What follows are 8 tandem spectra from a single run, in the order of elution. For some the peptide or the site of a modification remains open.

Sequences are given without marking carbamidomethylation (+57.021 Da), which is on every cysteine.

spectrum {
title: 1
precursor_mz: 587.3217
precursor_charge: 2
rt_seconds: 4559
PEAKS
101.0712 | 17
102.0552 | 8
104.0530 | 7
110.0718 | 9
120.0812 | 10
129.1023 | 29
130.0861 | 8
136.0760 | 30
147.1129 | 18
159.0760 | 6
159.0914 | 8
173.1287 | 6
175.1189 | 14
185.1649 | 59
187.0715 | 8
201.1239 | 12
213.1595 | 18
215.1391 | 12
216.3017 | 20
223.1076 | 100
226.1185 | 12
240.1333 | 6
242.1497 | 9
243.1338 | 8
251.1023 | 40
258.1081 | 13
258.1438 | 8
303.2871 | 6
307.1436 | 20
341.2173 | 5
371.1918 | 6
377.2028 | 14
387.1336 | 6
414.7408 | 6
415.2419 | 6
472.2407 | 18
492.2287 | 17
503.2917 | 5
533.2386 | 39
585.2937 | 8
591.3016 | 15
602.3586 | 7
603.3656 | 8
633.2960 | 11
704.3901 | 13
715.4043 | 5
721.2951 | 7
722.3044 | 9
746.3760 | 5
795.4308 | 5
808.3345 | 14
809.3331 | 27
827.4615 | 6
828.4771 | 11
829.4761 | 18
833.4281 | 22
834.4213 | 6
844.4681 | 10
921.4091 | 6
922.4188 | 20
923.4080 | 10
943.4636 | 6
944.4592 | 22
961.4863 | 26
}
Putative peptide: VIQELVDTEK (very high)
Elemental formula: C51H88N12O19; Backbone bonds with an ion: 7 of 9; Species: Homo sapiens
Explained peaks: 147.1129 -> y1+ | 377.2028 -> y3+ | 492.2287 -> y4+ | 591.3016 -> y5+ | 704.3901 -> y6+ | 833.4281 -> y7+ | 961.4863 -> y8+ | 213.1595 -> b2+ | 341.2173 -> b3+ | 129.1023 -> y1-H2O+ | 130.0861 -> y1-NH3+ | 258.1438 -> y2-H2O+ | 943.4636 -> y8-H2O+ | 944.4592 -> y8-NH3+ | 472.2407 -> y8-H2O++ | 185.1649 -> a2+ | 371.1918 -> int(IQE) | 101.0712 -> Q immonium | 102.0552 -> E immonium

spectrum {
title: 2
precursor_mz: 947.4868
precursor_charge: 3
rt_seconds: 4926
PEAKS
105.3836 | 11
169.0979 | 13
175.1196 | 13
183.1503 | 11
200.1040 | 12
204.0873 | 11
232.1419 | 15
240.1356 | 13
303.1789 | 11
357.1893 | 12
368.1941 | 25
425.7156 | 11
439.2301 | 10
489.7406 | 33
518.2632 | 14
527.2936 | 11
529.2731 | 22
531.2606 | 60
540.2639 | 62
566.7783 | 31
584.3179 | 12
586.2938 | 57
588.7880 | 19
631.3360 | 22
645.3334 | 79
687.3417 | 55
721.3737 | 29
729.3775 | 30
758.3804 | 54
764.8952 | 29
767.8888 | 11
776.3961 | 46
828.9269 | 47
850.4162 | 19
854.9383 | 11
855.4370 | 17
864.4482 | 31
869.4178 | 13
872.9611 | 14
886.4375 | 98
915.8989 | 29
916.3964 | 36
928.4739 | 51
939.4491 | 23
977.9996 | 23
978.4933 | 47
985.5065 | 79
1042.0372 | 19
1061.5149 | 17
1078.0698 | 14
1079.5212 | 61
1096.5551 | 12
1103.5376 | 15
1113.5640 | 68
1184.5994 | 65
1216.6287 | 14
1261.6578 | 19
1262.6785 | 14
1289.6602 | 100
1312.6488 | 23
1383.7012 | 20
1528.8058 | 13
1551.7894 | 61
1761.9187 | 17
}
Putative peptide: RAEGLGHEQTPLPAAQAQVQATGPEAGR (very high)
Elemental formula: C119H194N40O41; Backbone bonds with an ion: 22 of 27; Species: Homo sapiens
Explained peaks: 175.1196 -> y1+ | 232.1419 -> y2+ | 303.1789 -> y3+ | 529.2731 -> y5+ | 586.2938 -> y6+ | 687.3417 -> y7+ | 758.3804 -> y8+ | 886.4375 -> y9+ | 985.5065 -> y10+ | 1113.5640 -> y11+ | 1184.5994 -> y12+ | 1312.6488 -> y13+ | 1383.7012 -> y14+ | 1551.7894 -> y16+ | 776.3961 -> y16++ | 1761.9187 -> y18+ | 357.1893 -> b3+ | 527.2936 -> b5+ | 584.3179 -> b6+ | 721.3737 -> b7+ | 850.4162 -> b8+ | 425.7156 -> b8++ | 489.7406 -> b9++ | 1079.5212 -> b10+ | 540.2639 -> b10++ | 588.7880 -> b11++ | 1289.6602 -> b12+ | 645.3334 -> b12++ | 729.3775 -> b14++ | 764.8952 -> b15++ | 828.9269 -> b16++ | 864.4482 -> b17++ | 928.4739 -> b18++ | 977.9996 -> b19++ | 1042.0372 -> b20++ | 869.4178 -> y9-NH3+ | 767.8888 -> y16-NH3++ | 872.9611 -> y18-NH3++ | 1061.5149 -> b10-H2O+ | 531.2606 -> b10-H2O++ | 855.4370 -> b17-H2O++ | 1261.6578 -> a12+ | 169.0979 -> int(PA) | 200.1040 -> int(AQ) | 240.1356 -> int(PAA) | 368.1941 -> int(PAAQ) | 439.2301 -> int(PAAQA) | 978.4933 -> b19++ isotope

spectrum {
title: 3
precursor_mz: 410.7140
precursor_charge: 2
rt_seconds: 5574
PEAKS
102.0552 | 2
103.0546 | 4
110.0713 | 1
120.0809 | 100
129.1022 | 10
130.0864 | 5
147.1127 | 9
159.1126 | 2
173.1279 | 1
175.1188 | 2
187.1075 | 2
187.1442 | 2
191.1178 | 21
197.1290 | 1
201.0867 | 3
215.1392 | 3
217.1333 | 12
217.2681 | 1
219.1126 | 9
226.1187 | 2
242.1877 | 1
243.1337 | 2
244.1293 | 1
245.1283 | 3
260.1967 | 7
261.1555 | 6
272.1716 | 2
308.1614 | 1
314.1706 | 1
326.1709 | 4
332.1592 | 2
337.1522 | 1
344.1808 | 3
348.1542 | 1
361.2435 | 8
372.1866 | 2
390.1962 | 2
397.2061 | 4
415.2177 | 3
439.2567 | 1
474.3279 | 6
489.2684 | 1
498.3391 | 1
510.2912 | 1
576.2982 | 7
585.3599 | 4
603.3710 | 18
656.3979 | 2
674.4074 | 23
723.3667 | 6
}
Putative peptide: MLSDLNK (high)
Elemental formula: C34H61N9O12S; Backbone bonds with an ion: 4 of 6; Species: Homo sapiens
Explained peaks: 147.1127 -> y1+ | 261.1555 -> y2+ | 489.2684 -> y4+ | 576.2982 -> y5+ | 245.1283 -> b2+ | 332.1592 -> b3+ | 129.1022 -> y1-H2O+ | 130.0864 -> y1-NH3+ | 244.1293 -> y2-NH3+ | 217.1333 -> a2+
Probable co-eluting peptide: FAELTLK, 2+, precursor 411.24. Ions: 219.1126 -> b2+ | 260.1967 -> y2+ | 348.1542 -> b3+ | 361.2435 -> y3+ | 474.3279 -> y4+ | 603.3710 -> y5+ | 674.4074 -> y6+

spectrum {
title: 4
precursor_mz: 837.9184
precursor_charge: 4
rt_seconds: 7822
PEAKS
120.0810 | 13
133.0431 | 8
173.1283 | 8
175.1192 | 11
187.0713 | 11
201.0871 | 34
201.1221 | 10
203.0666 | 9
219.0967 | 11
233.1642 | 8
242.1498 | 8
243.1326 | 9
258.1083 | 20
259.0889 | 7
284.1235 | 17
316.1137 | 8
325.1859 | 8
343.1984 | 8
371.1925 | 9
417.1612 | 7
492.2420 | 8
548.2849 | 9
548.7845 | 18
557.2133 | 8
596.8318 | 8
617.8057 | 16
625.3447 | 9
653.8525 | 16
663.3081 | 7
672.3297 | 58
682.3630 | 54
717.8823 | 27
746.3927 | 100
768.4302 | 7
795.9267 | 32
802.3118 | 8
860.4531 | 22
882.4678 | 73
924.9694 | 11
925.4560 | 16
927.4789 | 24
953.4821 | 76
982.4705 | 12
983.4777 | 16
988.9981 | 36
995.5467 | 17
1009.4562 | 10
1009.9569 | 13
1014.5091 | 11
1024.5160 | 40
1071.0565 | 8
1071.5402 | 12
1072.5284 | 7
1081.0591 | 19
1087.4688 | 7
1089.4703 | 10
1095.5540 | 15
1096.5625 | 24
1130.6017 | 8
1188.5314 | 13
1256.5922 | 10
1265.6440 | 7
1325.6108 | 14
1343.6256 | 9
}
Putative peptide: DSVDSAGTSPTAVLAAGEEVGAGGGPGGGRPGAGTPLR (high)
Elemental formula: C138H226N44O53; Backbone bonds with an ion: 18 of 37; Species: Homo sapiens
Explained peaks: 175.1192 -> y1+ | 768.4302 -> y8+ | 596.8318 -> y13++ | 625.3447 -> y14++ | 653.8525 -> y15++ | 682.3630 -> y16++ | 717.8823 -> y17++ | 746.3927 -> y18++ | 795.9267 -> y19++ | 860.4531 -> y20++ | 924.9694 -> y21++ | 953.4821 -> y22++ | 988.9981 -> y23++ | 1024.5160 -> y24++ | 1081.0591 -> y25++ | 1130.6017 -> y26++ | 203.0666 -> b2+ | 417.1612 -> b4+ | 1089.4703 -> b12+ | 1188.5314 -> b13+ | 284.1235 -> b3-H2O+ | 187.0713 -> int(GE) | 258.1083 -> int(AGE) | 316.1137 -> int(GEE)

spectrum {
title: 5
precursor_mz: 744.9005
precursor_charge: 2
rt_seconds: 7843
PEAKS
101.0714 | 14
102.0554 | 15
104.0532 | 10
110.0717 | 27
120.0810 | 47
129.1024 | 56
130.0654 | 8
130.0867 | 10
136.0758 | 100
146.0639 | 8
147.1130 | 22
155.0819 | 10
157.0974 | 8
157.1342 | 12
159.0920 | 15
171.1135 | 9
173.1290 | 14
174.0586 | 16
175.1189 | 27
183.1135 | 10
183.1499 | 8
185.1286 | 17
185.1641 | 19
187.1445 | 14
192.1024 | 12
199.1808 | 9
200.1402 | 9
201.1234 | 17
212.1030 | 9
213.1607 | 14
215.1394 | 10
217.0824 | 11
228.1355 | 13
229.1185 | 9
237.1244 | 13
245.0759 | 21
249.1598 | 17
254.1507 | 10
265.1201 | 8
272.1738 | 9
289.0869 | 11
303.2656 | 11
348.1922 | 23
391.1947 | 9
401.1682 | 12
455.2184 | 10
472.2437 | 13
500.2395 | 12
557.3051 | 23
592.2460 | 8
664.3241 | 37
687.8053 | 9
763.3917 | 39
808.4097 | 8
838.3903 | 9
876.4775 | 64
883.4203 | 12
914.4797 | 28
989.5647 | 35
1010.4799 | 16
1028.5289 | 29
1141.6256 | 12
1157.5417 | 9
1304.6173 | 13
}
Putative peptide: VGDDLILVSVSSER (moderate) / VGDDIILVSVSSER (very low)
Explained peaks (best match): 175.1189 -> y1+ | 391.1947 -> y3+ | 664.3241 -> y6+ | 763.3917 -> y7+ | 876.4775 -> y8+ | 989.5647 -> y9+ | 157.0974 -> b2+ | 500.2395 -> b5+ | 129.1024 -> a2+ | 472.2437 -> a5+ | 401.1682 -> int(GDDL) | 102.0554 -> E immonium

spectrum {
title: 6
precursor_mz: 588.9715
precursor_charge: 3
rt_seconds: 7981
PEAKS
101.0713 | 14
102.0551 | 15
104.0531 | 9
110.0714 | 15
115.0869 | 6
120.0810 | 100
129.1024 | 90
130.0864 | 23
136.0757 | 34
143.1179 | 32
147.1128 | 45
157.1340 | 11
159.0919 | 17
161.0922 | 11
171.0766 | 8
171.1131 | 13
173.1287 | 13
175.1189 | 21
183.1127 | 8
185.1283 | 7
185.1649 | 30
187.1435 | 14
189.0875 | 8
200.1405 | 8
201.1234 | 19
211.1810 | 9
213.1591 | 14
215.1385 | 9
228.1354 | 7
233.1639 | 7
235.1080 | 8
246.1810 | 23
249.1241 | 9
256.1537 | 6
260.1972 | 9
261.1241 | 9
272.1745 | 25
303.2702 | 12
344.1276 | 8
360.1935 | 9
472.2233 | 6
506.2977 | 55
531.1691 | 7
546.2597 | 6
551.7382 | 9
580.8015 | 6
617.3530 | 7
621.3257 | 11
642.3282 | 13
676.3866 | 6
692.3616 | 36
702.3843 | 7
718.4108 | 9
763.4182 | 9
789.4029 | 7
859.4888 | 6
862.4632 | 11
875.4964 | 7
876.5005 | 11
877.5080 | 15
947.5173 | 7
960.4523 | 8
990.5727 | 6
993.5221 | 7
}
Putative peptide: GLKPMDFNGLADPYVK (very high)
Elemental formula: C81H125N19O23S; Backbone bonds with an ion: 10 of 15; Species: Homo sapiens
Explained peaks: 147.1128 -> y1+ | 246.1810 -> y2+ | 506.2977 -> y4+ | 621.3257 -> y5+ | 692.3616 -> y6+ | 862.4632 -> y8+ | 171.1131 -> b2+ | 642.3282 -> b6+ | 789.4029 -> b7+ | 960.4523 -> b9+ | 129.1024 -> y1-H2O+ | 130.0864 -> y1-NH3+ | 472.2233 -> b9-NH3++ | 143.1179 -> a2+ | 157.1340 -> int(LA-CO) | 185.1283 -> int(LA) | 261.1241 -> int(PY) | 344.1276 -> int(PMD) | 360.1935 -> int(PYV) | 104.0531 -> M immonium | 120.0810 -> F immonium | 136.0757 -> Y immonium

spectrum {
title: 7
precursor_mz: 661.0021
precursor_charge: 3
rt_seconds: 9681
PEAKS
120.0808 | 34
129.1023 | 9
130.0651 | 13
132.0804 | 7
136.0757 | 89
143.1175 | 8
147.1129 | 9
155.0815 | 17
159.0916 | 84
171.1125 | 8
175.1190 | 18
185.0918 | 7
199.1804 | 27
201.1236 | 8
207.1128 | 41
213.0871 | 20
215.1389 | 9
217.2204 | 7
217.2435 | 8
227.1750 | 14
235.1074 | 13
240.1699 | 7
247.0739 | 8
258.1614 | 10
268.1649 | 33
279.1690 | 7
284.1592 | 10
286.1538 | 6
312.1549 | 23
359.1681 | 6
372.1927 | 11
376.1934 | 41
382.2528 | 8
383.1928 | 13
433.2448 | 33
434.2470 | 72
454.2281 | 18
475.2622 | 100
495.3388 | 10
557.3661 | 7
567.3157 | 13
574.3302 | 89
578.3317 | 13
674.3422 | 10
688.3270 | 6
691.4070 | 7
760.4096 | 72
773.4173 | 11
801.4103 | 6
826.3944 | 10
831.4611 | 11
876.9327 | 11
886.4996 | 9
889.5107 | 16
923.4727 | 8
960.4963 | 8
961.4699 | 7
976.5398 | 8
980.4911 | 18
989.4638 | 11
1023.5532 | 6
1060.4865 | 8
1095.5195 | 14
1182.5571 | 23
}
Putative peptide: FNGEDIDTISPTLGFNIK (high)
Elemental formula: C89H137N21O30; Backbone bonds with an ion: 5 of 17; Species: Homo sapiens
Explained peaks: 147.1129 -> y1+ | 578.3317 -> y5+ | 691.4070 -> y6+ | 889.5107 -> y8+ | 976.5398 -> y9+ | 129.1023 -> y1-H2O+ | 120.0808 -> F immonium
Probable co-eluting peptide: AYPDVAALSDGYWVVSNR, 3+, precursor 661.66. Ions: 175.1190 -> y1+ | 235.1074 -> b2+ | 376.1934 -> y3+ | 475.2622 -> y4+ | 574.3302 -> y5+ | 688.3270 -> b7+ | 760.4096 -> y6+ | 801.4103 -> b8+ | 923.4727 -> y7+ | 980.4911 -> y8+ | 1060.4865 -> b11+ | 1095.5195 -> y9+ | 1182.5571 -> y10+

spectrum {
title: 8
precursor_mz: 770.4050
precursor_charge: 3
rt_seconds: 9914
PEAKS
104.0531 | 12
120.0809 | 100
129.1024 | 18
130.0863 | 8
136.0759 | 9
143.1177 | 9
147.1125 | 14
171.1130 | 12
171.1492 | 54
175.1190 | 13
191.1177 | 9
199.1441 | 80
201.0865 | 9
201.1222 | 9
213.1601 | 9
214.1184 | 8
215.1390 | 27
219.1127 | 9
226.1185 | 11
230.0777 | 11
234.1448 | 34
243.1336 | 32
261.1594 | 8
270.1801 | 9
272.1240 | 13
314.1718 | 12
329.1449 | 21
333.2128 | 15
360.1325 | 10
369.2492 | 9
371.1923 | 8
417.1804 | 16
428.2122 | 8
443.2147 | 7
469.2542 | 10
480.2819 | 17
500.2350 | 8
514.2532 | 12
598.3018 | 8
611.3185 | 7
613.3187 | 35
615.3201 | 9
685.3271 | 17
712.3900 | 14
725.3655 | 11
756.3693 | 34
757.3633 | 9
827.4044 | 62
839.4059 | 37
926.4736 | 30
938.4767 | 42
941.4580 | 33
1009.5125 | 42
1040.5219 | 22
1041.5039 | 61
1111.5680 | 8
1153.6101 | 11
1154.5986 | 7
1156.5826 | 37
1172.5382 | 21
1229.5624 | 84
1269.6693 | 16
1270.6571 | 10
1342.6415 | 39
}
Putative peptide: LEAEAVVNDVLFAVNNMFVSK (high)
Elemental formula: C104H165N25O32S; Backbone bonds with an ion: 18 of 20; Species: Homo sapiens
Explained peaks: 147.1125 -> y1+ | 234.1448 -> y2+ | 333.2128 -> y3+ | 480.2819 -> y4+ | 611.3185 -> y5+ | 725.3655 -> y6+ | 839.4059 -> y7+ | 938.4767 -> y8+ | 1009.5125 -> y9+ | 1156.5826 -> y10+ | 1269.6693 -> y11+ | 243.1336 -> b2+ | 314.1718 -> b3+ | 443.2147 -> b4+ | 514.2532 -> b5+ | 613.3187 -> b6+ | 712.3900 -> b7+ | 941.4580 -> b9+ | 1040.5219 -> b10+ | 1153.6101 -> b11+ | 129.1024 -> y1-H2O+ | 130.0863 -> y1-NH3+ | 215.1390 -> a2+ | 143.1177 -> int(AV-CO) | 171.1130 -> int(AV) | 191.1177 -> int(FA-CO) | 201.0865 -> int(EA) | 213.1601 -> int(VL) | 214.1184 -> int(VN) | 219.1127 -> int(FA) | 230.0777 -> int(ND) | 261.1594 -> int(LF) | 270.1801 -> int(AVV) | 272.1240 -> int(AEA) | 329.1449 -> int(VND) | 360.1325 -> int(NNM) | 371.1923 -> int(AEAV) | 428.2122 -> int(VVND) | 104.0531 -> M immonium | 120.0809 -> F immonium
Probable co-eluting peptide: VVIGMDVAASEFFR, 2+, precursor 770.90. Ions: 175.1190 -> y1+ | 199.1441 -> b2+ | 369.2492 -> b4+ | 469.2542 -> y3+ | 598.3018 -> y4+ | 615.3201 -> b6+ | 685.3271 -> y5+ | 756.3693 -> y6+ | 827.4044 -> y7+ | 926.4736 -> y8+ | 1041.5039 -> y9+ | 1172.5382 -> y10+ | 1229.5624 -> y11+ | 1342.6415 -> y12+

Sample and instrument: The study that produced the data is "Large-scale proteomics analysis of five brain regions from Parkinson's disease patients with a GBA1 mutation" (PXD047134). The specimen is from Homo sapiens. Sample conditions: material: brain tissue; clinical group: idiopathic Parkinson's disease. Digest: trypsin. Data were collected with HCD fragmentation on Q Exactive HF.